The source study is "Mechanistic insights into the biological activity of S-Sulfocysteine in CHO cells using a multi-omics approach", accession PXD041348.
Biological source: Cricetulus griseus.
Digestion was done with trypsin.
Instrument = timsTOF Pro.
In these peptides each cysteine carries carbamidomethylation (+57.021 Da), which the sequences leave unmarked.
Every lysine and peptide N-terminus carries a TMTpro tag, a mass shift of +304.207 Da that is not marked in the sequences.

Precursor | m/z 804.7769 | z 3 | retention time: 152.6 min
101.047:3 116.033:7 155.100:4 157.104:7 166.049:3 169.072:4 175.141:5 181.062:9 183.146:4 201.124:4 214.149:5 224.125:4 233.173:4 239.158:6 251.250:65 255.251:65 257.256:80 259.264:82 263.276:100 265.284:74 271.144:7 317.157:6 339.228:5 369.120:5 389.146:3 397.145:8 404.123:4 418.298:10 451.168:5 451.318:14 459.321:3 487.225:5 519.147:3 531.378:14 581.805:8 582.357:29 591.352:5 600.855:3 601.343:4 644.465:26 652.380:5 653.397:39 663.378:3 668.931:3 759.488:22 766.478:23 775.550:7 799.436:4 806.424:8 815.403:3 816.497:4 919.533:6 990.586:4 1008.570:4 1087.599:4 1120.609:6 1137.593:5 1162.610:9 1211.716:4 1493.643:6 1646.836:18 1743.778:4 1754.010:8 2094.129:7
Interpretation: LLLDCQDIENQLAMK, probability 0.99
Modifications: only the fixed ones
Chemical formula: C92[13C]14H180N22[15N]4O32S2
Calculated monoisotopic mass: 2411.3049 Da
Error: +1.6 ppm
Cleavages seen: 11 of 14
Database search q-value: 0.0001
Order taken from the database: Q6-D7, I8-E9, N10-Q11
Explained peaks: y1+ at 451.318 | y2+ at 582.357 | y3+ at 653.397 | y4+ at 766.478 | y6+ at 1008.570 | b1+ at 418.298 | b2+ at 531.378 | b3+ at 644.465 | b4+ at 759.488 | b5+ at 919.533 | b7+ at 1162.610 | b11+ at 1646.836 | y7-NH3+ at 1120.609 | int(LDC) at 389.146 | int(DCQ) at 404.123 | int(DCQD) at 519.147